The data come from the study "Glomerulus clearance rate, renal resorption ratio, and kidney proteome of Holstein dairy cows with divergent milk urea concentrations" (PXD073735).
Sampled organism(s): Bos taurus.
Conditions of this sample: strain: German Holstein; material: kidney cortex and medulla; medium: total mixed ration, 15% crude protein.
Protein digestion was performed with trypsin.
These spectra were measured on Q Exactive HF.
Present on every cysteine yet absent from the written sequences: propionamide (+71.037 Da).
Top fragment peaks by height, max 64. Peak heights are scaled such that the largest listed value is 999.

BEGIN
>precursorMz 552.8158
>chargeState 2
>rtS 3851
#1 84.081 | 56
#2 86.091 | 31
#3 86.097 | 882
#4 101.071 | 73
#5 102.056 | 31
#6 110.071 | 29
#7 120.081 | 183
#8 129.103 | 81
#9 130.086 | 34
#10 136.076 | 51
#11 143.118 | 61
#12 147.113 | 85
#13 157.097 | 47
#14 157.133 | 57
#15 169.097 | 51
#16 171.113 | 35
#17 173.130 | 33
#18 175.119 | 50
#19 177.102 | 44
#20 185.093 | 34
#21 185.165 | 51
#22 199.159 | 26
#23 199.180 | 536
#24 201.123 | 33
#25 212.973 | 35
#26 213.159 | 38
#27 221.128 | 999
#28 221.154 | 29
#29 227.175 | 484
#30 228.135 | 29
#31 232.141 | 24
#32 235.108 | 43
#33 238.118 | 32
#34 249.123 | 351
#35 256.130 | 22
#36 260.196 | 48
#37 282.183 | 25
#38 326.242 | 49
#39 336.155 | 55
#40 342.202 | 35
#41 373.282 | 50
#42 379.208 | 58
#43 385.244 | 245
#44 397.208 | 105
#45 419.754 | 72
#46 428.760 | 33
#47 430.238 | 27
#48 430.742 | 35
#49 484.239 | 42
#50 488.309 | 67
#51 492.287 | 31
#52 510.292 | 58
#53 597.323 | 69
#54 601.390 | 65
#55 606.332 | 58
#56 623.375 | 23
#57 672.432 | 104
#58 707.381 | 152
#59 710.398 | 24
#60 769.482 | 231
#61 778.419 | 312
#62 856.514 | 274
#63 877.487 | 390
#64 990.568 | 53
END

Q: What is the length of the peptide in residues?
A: Number of residues: 10.

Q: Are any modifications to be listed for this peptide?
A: None to report.

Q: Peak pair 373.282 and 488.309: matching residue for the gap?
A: Spacing 115.027 -> aspartate (D), residue mass 115.027.

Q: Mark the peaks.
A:
147.113 → y1+
260.196 → y2+
373.282 → y3+
488.309 → y4+
601.390 → y5+
672.432 → y6+
769.482 → y7+
385.244 → y7++
856.514 → y8+
428.760 → y8++
249.123 → b2+
336.155 → b3+
129.103 → y1-H2O+
130.086 → y1-NH3+
419.754 → y8-H2O++
221.128 → a2+
157.097 → SP-CO internal
169.097 → PA internal
185.093 → SP internal
235.108 → FS internal
238.118 → SPA-H2O internal
256.130 → SPA internal
282.183 → PAI internal
342.202 → IDI internal
397.208 → PAID internal
510.292 → PAIDI internal
623.375 → PAIDIL internal
84.081 → immonium K-NH3
86.097 → immonium L/I
120.081 → immonium F

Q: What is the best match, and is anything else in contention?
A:
  TFSPAIDILK [0.99]
Likely also present: ILVATNLFGR/2 at m/z 552.33, with y1+ 175.119, b2+ 227.175, y2+ 232.141, b3+ 326.242, y3+ 379.208, y5+ 606.332, y6+ 707.381, y7+ 778.419, y8+ 877.487, y9+ 990.568